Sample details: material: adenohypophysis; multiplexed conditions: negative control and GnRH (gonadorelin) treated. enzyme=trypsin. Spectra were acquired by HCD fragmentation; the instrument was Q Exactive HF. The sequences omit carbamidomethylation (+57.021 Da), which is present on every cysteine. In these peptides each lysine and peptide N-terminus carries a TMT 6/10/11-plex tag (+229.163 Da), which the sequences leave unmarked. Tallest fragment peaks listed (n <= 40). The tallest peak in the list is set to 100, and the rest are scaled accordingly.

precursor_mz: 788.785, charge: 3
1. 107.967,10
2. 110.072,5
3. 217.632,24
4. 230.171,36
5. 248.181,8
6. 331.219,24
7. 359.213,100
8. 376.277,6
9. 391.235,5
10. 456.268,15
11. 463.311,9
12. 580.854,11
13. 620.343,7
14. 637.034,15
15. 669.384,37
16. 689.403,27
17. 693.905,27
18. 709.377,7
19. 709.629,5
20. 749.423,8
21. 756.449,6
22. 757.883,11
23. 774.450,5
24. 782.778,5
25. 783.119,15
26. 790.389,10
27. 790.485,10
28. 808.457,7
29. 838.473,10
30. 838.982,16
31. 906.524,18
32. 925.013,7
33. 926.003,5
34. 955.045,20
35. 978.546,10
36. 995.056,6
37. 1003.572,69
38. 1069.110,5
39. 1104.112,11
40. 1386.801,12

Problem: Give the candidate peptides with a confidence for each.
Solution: EPPPVTQPENKPESK
Match probability: 0.99

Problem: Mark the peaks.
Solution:
  230.17 tag ion
  331.22 a1
  359.21 b1
  376.28 y1
  391.24 internal PPPV
  456.27 b2
  463.31 y2
  580.85 y6^2+
  620.34 internal PPPVTQ
  637.03 y13^3+
  669.38 y14^3+
  689.40 y4
  693.91 y8^2+
  749.42 y9-17^2+
  782.78 precursor-18^3+
  783.12 precursor-17^3+
  808.46 y10^2+
  838.47 b11^2+
  838.98 b11^2+ 13C
  906.52 y12^2+
  955.05 y13^2+
  978.55 b7
  1003.57 y14^2+
  1386.80 y8